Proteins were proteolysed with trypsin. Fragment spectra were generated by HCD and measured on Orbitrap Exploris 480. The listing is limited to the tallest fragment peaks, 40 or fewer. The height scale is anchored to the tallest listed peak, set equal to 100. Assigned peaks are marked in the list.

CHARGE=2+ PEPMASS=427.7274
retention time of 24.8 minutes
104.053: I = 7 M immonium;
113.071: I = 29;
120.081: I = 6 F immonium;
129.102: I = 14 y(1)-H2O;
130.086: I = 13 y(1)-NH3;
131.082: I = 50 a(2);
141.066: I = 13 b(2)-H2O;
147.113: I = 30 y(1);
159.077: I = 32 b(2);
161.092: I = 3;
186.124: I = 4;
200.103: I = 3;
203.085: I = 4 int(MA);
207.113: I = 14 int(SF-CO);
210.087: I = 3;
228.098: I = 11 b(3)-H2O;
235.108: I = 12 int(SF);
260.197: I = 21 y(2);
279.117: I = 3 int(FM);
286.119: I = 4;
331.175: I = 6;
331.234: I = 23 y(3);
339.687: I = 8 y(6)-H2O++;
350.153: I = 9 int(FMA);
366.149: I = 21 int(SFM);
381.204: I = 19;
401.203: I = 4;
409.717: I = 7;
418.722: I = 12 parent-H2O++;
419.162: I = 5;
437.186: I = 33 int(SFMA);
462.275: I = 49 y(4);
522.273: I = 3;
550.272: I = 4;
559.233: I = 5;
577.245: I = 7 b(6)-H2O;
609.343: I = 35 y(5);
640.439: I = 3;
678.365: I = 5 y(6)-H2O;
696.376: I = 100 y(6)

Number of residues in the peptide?
Residues: 8.

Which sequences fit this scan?
GTSFMAIK
Assignment confidence: 99%
Also possible: none

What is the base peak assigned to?
The peak at m/z 696.376 comes from y(6), that is, the last 6 residues (SFMAIK), charge 1+.

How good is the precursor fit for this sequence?
m/z (calc) = 427.7257; error = +4.1 ppm.

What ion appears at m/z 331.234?
For m/z 331.234, the assignment is y(3): the last 3 residues (AIK), charge 1+.